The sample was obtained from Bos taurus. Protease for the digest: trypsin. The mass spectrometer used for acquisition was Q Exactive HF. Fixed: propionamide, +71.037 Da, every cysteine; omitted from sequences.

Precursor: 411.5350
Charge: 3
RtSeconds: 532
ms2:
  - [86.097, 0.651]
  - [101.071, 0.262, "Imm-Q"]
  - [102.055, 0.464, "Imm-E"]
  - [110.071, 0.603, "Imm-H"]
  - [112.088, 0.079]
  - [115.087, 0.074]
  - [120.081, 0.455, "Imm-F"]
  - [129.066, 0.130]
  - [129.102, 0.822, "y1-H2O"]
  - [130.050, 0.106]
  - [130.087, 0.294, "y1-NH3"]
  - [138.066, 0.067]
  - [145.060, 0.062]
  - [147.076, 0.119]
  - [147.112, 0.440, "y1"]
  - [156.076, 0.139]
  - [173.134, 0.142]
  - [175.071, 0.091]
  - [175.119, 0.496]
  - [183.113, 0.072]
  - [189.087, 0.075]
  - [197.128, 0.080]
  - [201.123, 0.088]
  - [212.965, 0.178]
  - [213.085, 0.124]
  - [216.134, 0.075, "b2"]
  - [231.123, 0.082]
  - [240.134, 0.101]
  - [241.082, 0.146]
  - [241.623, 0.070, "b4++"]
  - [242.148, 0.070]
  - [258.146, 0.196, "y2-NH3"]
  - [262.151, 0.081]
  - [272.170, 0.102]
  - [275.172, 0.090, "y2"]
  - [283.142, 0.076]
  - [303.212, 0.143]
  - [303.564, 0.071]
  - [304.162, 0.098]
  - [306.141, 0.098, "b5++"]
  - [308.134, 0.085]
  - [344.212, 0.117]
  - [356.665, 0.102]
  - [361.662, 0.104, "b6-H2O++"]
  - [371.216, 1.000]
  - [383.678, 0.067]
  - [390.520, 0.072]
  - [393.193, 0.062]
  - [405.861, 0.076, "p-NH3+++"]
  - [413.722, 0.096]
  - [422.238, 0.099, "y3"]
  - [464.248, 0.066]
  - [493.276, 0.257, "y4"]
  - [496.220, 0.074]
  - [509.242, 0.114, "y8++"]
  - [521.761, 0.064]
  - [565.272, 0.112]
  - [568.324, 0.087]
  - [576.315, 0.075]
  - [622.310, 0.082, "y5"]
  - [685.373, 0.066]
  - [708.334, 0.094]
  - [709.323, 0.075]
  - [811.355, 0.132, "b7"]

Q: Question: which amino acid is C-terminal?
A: K (lysine).

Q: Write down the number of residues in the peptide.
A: Its length is 10 residues.

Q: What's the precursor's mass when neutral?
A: (m/z − 1.00728) × 3 = 1231.583 Da.

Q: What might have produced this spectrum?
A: SKHEEEAFQK (99%)

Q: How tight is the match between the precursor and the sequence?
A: Compared with the calculated m/z (411.5350), the error amounts to -0.1 ppm.

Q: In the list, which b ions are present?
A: b2, b4, b5 and b7.

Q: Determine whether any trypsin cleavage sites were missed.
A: 1 missed: after K2.